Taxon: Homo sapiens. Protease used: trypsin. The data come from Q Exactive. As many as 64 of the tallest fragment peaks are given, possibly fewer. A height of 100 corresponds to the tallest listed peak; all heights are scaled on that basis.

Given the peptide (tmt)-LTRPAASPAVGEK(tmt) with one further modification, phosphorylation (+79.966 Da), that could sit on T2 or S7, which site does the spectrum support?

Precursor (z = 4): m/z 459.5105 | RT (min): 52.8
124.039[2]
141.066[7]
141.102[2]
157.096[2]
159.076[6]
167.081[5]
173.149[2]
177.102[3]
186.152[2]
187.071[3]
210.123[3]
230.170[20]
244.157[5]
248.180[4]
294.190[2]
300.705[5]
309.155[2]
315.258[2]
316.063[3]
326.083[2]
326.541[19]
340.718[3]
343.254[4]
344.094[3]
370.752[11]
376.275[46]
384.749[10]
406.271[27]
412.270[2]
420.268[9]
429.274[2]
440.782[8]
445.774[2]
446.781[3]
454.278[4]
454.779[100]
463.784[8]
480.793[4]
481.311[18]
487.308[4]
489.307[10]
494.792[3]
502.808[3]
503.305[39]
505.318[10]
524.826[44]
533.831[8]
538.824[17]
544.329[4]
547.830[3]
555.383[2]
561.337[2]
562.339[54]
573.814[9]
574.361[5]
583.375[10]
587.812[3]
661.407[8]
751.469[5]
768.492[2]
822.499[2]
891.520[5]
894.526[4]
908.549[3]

Modification at S7 explains b3(2+) at 300.705, b5(2+) at 384.749 and b6(2+) at 420.268; modification at T2 does not. The location is S7: (tmt)-LTRPAAS(ph)PAVGEK(tmt).

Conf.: 99%
Assigned peaks:
- y1, 376.28
- y2, 505.32
- y3, 562.34
- y4, 661.41
- b1, 343.25
- b3(2+), 300.71
- b5, 768.49
- b5(2+), 384.75
- b6(2+), 420.27
- b9(2+), 587.81
- y2-H2O, 487.31
- y2-H2O(2+), 244.16
- y3-H2O, 544.33
- b3-NH3, 583.38
- b4-NH3(2+), 340.72
- b5-NH3, 751.47
- b6-NH3, 822.50
- b7-H3PO4, 908.55
- b7-H3PO4(2+), 454.78
- b8-H3PO4(2+), 503.31
- b9-H3PO4(2+), 538.82
- a1, 315.26
- internal VG, 157.10
- internal GE-CO, 159.08
- internal GE, 187.07
- whole tag, 230.17